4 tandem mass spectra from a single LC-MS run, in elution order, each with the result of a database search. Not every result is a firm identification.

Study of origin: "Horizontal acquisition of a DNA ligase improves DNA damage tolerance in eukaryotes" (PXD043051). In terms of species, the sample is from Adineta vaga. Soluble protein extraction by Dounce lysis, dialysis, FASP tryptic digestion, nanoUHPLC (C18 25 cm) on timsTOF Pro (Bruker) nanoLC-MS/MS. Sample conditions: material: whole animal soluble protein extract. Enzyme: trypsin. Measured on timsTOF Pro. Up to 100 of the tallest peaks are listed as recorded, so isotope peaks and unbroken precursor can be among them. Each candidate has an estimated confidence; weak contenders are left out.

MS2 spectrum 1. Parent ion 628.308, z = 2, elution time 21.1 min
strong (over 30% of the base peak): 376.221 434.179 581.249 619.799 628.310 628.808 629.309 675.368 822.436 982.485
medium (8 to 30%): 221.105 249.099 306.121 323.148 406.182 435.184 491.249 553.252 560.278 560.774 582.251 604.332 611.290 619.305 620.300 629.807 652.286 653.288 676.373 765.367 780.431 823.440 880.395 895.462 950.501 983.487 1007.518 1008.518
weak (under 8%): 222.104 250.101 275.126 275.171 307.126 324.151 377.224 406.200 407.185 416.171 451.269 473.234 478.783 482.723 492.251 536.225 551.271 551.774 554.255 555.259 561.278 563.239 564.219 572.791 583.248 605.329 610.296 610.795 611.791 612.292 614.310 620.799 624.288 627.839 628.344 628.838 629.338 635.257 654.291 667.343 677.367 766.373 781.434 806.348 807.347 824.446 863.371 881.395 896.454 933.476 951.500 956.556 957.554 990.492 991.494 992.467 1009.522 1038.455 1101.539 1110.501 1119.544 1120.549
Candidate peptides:
  (pyro)-EHGQFALDTGAK - very likely, 90%
Calculated monoisotopic mass: 1254.5993 Da
Marked peaks:
y3	275.171
y4	376.221
y5	491.249
y6	604.332
y7	675.368
y8	822.436
y9	950.501
y10	1007.518
y11^2+	572.791
b2	249.099
b3	306.121
b4	434.179
b5	581.249
b6	652.286
b7	765.367
b8	880.395
b10	1038.455
y5-H2O	473.234
y9-NH3	933.476
y10-NH3	990.492
b4-H2O	416.171
b5-H2O	563.239
b5-NH3	564.219
b6-NH3	635.257
b8-NH3	863.371
a2	221.105
a4	406.182
a5	553.252
a6	624.288
parent-H2O^2+	619.305
parent-NH3^2+	619.799
parent^2+	628.310
int(HGQ)	323.148
b2 13C	250.101
b3 13C	307.126
int(HGQ) 13C	324.151
y4 13C	377.224
a4 13C	407.185
b4 13C	435.184
y5 13C	492.251
a5 13C	554.255
b5 13C	582.251
parent-NH3^2+ 13C	620.300
parent-NH3^2+ 13C2	620.799
parent^2+ 13C	628.808
parent^2+ 13C2	629.309
parent^2+ 13C3	629.807
b6 13C	653.288
b6 13C2	654.291
y7 13C	676.373
b7 13C	766.373
y8 13C	823.440
y8 13C2	824.446
b8 13C	881.395
y9 13C	951.500
y10-NH3 13C	991.494
y10 13C	1008.518
y10 13C2	1009.522

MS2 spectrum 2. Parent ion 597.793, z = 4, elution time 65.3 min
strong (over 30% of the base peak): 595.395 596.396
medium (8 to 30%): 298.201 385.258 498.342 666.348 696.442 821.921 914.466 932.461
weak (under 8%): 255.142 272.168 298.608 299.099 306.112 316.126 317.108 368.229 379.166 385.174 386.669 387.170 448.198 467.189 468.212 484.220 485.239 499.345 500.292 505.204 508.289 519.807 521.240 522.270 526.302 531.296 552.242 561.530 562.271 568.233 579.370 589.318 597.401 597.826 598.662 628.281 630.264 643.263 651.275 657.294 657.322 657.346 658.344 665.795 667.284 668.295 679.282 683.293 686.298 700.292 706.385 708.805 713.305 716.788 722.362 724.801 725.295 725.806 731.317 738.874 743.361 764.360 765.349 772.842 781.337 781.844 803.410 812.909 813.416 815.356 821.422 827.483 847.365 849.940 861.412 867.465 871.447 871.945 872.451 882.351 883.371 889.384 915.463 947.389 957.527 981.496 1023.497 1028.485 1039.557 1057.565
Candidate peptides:
  LDNSMSVFYHHTEMTPLLPR - near certain, 99%
Calculated monoisotopic mass: 2387.1402 Da
Marked peaks:
y2	272.168
y3	385.258
y4	498.342
y5	595.395
y5^2+	298.201
y6	696.442
y7	827.483
y9	1057.565
y11^2+	666.348
y13^2+	821.422
y15^2+	914.466
y17^2+	1023.497
b13^2+	781.337
y2-NH3	255.142
y3-NH3	368.229
y9-H2O	1039.557
y11-H2O^2+	657.346
y12-H2O^2+	738.874
y13-NH3^2+	812.909
b6-H2O	630.264
b11-H2O^2+	657.294
b13-NH3^2+	772.842
int(DNS-H2O)	299.099
int(SMS)	306.112
int(DNS)	317.108
int(FYH)	448.198
y4 13C	499.345
y5 13C	596.396
y5 13C2	597.401
b13^2+ 13C	781.844
y13-NH3^2+ 13C	813.416

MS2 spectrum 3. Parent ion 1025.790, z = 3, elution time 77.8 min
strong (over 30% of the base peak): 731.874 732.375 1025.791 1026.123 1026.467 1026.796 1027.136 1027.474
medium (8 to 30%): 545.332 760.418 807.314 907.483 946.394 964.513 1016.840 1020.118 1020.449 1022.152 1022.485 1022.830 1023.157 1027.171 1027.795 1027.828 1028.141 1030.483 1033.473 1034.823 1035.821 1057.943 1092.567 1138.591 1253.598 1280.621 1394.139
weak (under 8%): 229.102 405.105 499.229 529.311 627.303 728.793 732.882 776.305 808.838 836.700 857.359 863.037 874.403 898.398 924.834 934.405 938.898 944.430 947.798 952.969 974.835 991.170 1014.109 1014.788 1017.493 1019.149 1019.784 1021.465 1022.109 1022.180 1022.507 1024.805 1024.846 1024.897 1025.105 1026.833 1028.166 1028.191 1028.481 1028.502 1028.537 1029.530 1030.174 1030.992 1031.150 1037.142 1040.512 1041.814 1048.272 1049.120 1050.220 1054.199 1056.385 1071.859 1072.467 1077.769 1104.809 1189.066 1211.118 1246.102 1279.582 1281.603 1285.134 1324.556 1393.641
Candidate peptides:
  EC(cam)DIEELAAHC(cam)NANPVC(cam)QGFNTN(deam)GLLK - long shot, 35%
Marked peaks:
y5	545.332
y7	760.418
y8	907.483
y9	964.513
y10	1092.567
y23^2+	1279.582
y25^2+	1393.641
b3	405.105
parent-H2O^3+	1019.784
parent^3+	1025.791
parent-H2O^3+ 13C	1020.118
parent-H2O^3+ 13C2	1020.449
parent^3+ 13C	1026.123
parent^3+ 13C2	1026.467
parent^3+ 13C3	1026.796
y25^2+ 13C	1394.139

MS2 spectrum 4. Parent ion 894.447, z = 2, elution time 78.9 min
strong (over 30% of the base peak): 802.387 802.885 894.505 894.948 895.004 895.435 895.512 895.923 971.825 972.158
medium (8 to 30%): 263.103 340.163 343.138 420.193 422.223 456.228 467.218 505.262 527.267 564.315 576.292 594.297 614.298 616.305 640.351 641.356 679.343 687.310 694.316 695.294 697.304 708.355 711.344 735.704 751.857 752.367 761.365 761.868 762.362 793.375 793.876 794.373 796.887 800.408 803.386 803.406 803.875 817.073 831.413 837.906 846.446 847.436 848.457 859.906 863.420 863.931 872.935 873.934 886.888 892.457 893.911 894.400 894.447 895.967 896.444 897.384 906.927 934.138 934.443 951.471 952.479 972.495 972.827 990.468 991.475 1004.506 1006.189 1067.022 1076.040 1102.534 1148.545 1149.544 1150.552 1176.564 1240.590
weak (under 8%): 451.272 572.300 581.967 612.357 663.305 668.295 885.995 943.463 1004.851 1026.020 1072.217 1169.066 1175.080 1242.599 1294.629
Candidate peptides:
  LAPNMISAGMSVIYSPH - likely, 80%
Marked peaks:
y3	340.163
y5	616.305
y9	990.468
y11	1148.545
y15^2+	802.387
y16^2+	837.906
b5	527.267
b6	640.351
y15-H2O^2+	793.375
y15-NH3^2+	793.876
a6	612.357
parent^2+	894.447
b6 13C	641.356
y15-NH3^2+ 13C	794.373
y15^2+ 13C	802.885
y15^2+ 13C2	803.386
y9 13C	991.475
y11 13C	1149.544
y11 13C2	1150.552